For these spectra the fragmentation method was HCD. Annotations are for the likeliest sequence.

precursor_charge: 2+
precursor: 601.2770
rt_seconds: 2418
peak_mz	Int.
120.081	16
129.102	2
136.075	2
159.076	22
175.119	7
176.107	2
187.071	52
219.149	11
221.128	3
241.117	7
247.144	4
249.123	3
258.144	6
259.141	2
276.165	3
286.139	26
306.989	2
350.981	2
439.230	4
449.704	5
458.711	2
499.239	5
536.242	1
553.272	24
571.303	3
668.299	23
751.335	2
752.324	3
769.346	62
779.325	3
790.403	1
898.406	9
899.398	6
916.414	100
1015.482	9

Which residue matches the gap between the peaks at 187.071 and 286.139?
The gap amounts to 99.068; the matching residue is valine (V) at residue mass 99.068.

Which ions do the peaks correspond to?
175.119 -> y1 +R | 276.165 -> y2 +T | 439.230 -> y3 +Y | 553.272 -> y4 +N | 668.299 -> y5 +D | 769.346 -> y6 +T | 916.414 -> y7 +F | 458.711 -> y7(2+) | 1015.482 -> y8 +V | 187.071 -> b2 +DA | 286.139 -> b3 +V | 259.141 -> y2-NH3 | 536.242 -> y4-NH3 | 751.335 -> y6-H2O | 752.324 -> y6-NH3 | 898.406 -> y7-H2O | 449.704 -> y7-H2O(2+) | 499.239 -> y8-H2O(2+) | 159.076 -> a2 | 258.144 -> a3 | 219.149 -> int(VF-CO) | 221.128 -> int(FT-CO) | 247.144 -> int(VF) | 249.123 -> int(FT) | 120.081 -> imm F | 136.075 -> imm Y

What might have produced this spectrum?
DAVFTDNYTR
Confidence in the match: 99%
Other candidates: n/a

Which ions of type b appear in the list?
b2 and b3.

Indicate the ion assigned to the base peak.
The peak at m/z 916.414 belongs to y7, i.e. the last 7 residues (FTDNYTR), charge 1+.

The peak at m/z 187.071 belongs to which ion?
The signal at m/z 187.071 is annotated b2: the first 2 residues (DA), charge 1+.

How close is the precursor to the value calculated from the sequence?
That is an error of -1.4 ppm, since the calculated m/z is 601.2778.